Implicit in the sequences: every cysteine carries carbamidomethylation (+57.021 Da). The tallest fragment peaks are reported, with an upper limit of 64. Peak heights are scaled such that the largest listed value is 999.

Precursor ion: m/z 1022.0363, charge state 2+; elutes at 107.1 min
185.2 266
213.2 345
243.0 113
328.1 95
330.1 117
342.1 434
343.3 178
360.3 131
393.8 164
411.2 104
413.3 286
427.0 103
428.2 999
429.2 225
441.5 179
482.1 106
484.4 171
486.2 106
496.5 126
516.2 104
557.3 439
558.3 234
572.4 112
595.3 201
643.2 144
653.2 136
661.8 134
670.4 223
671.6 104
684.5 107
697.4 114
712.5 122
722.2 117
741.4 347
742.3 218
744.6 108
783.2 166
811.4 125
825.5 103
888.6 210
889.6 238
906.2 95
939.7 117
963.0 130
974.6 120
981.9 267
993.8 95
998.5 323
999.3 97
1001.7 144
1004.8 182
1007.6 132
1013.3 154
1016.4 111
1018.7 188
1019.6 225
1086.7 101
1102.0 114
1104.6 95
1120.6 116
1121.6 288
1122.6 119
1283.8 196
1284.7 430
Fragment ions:
428.2 → y4
557.3 → y5 +E
670.4 → y6 +L
741.4 → y7 +A
888.6 → y8 +F
1019.6 → y9 +M
1120.6 → y10 +T
1283.8 → y11 +Y
213.2 → b2 +VL
342.1 → b3 +E
441.5 → b4 +V
411.2 → y4-NH3
595.3 → b6-H2O
1284.7 → b11-H2O
185.2 → a2
413.3 → a4
484.4 → a5
1013.3 → prec-H2O^2
429.2 → y4+i
671.6 → y6+i
742.3 → y7+i
Proposed sequence: VLEVATFYTMFALEPVGR
Match confidence: near certain
Molecular formula: C96H147N21O26S
Theoretical neutral mass: 2042.0547 Da
Precursor mass error: +1.6 ppm
Source protein: NADH-quinone oxidoreductase subunit NuoE (nuoE, A0AAX3WI28)
Location: 76-93
Organism: Methylorubrum extorquens

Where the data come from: The material is from Methylorubrum extorquens PA1. Recorded for this sample: strain: PA1; material: bacterial cells. Peptides were generated by digestion with trypsin. The spectra come from Orbitrap Fusion, and fragmentation was by HCD. MS2 resolution: low (0.5 m/z tolerance).